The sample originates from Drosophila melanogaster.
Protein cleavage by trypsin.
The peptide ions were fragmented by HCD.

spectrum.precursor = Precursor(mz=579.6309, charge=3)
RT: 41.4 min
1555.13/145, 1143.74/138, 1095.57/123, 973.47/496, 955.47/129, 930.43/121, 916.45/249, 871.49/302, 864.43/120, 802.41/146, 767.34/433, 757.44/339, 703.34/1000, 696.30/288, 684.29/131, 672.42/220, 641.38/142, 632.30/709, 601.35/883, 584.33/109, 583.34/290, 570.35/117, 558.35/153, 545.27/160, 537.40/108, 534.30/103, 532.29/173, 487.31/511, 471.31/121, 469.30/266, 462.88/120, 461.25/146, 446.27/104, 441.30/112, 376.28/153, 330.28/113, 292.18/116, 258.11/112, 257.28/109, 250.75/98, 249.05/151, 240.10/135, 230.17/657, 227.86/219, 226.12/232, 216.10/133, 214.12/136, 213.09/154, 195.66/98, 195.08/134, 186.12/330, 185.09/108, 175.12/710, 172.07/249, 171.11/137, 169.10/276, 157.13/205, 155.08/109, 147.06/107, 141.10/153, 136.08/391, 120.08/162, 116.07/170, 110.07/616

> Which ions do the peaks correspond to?
175.12 (y1), 230.17 (tag ion), 292.18 (b3-H2O++), 469.30 (b2-H2O), 487.31 (b2), 545.27 (y5-CH4SO), 583.34 (b3-H2O), 584.33 (b3-NH3), 601.35 (b3), 632.30 (y6-CH4SO), 696.30 (y6), 703.34 (y7-CH4SO), 757.44 (b5), 767.34 (y7), 802.41 (y8-CH4SO), 871.49 (b6), 916.45 (y9-CH4SO), 973.47 (y10-CH4SO)

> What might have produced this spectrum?
EK[TMT6plex]NVGNVASSM[Oxidation]AER (0.99)

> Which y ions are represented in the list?
y1, y6 and y7.